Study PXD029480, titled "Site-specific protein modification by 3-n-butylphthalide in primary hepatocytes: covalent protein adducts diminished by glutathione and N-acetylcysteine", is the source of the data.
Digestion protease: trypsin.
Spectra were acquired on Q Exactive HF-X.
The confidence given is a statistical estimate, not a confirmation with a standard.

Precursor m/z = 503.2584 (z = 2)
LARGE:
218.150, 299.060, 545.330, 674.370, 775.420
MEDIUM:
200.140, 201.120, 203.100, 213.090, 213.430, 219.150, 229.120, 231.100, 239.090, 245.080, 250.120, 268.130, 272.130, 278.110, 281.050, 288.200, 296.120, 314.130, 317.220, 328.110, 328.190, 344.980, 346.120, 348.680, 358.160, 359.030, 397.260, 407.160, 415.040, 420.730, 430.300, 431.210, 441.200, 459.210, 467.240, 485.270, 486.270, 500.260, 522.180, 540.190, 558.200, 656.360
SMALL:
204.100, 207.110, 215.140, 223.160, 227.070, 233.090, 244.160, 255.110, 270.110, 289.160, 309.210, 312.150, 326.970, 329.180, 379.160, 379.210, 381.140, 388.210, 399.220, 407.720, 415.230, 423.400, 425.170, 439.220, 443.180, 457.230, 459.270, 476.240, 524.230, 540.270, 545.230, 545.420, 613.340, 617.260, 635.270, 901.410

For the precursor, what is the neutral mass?
The calculation (m/z − 1.00728) × 2 returns 1004.502 Da.

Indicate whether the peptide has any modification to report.
No, none to report.

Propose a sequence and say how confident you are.
ETTEDLVAK
Est. probability: 99%
Other contenders: n/a

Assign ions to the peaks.
200.14 = y2-18 | 201.12 = y2-17 | 203.10 = a2 | 213.09 = b2-18 | 218.15 = y2 | 231.10 = b2 | 314.13 = b3-18 | 317.22 = y3 | 329.18 = y6-17^2 | 358.16 = int. EDL | 379.21 = y7-18^2 | 388.21 = y7^2 | 430.30 = y4 | 443.18 = b4-18 | 457.23 = int. EDLV | 459.21 = int. TEDL | 545.33 = y5 | 558.20 = b5-18 | 656.36 = y6-18 | 674.37 = y6 | 775.42 = y7

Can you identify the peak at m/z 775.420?
The ion y7 accounts for m/z 775.420: the last 7 residues (TEDLVAK), charge 1+.